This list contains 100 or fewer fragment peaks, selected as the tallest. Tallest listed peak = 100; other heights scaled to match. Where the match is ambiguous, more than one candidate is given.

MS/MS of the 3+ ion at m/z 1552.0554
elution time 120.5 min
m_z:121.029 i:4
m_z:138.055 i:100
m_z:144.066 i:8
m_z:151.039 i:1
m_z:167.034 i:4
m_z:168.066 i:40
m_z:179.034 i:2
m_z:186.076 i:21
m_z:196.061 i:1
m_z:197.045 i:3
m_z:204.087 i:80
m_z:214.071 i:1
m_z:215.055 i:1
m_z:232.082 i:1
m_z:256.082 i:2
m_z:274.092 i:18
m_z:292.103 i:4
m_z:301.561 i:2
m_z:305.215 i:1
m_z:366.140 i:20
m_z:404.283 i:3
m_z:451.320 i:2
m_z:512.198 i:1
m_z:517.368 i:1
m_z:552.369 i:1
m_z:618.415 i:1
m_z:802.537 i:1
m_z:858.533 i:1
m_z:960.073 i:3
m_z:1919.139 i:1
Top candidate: (tmtpro)-VLTLANFTTK(tmtpro) carrying about 2936 Da of N-glycan of unsettled composition, taking the precursor as the M+2 isotope peak
Confidence: good
Neutral mass: 4653.144 Da
Assigned peaks: oxonium HexNAc fragment = 138.055, oxonium HexNAc = 204.087, oxonium HexNAc-2H2O = 168.066, oxonium HexNAc-H2O = 186.076, oxonium HexHexNAc = 366.140, oxonium NeuAc-H2O = 274.092, oxonium HexNAc fragment = 144.066, oxonium NeuAc = 292.103, b1 = 404.283, Y1++ = 960.073, y1 = 451.320, b3 = 618.415, oxonium HexHexNAcFuc = 512.198, Y0++ = 858.533, b2 = 517.368, b5 = 802.537, tag ion = 305.215, Y1 = 1919.139, y2 = 552.369

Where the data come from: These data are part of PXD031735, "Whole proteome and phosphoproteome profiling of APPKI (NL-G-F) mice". Taxon: Mus musculus. Sample conditions: material: brain. Enzyme used for proteolysis: trypsin. The measurements used Q Exactive HF as the mass spectrometer and HCD for fragmentation.